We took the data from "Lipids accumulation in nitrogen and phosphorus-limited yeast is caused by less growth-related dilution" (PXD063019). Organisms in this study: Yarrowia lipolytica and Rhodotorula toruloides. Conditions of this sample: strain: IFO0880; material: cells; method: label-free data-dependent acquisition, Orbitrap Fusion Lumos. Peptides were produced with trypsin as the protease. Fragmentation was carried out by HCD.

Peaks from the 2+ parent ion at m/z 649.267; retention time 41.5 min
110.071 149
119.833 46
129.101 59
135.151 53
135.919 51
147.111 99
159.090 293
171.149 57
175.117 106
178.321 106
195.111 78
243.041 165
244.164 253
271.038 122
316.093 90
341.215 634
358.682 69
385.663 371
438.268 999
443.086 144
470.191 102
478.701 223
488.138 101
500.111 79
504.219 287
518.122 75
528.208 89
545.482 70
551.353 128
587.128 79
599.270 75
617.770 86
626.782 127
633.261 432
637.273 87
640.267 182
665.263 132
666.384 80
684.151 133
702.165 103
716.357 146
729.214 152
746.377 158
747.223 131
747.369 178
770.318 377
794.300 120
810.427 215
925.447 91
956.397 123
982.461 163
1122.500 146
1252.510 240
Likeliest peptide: (pyro)-QTEWHETC(nem)R
Confidence in the match: confident
Molecular formula: C55H76N16O19S | Order not shown by the fragments: Q1-E3, T7-C8
Annotation: 110.071 [imm. H], 159.090 [imm. W], 175.117 [y1], 385.663 [y5 2+], 470.191 [y6-NH3 2+], 478.701 [y6 2+], 504.219 [y3], 528.208 [b4], 633.261 [y4], 665.263 [b5], 770.318 [y5], 794.300 [b6], 956.397 [y6]
Probable co-eluting peptide: C(nem)SGDGSDLPPPK (2+), giving 147.111 [y1], 244.164 [y2], 316.093 [b2], 341.215 [y3], 438.268 [y4], 488.138 [b4], 551.353 [y5], 747.223 [b7], 810.427 [y8]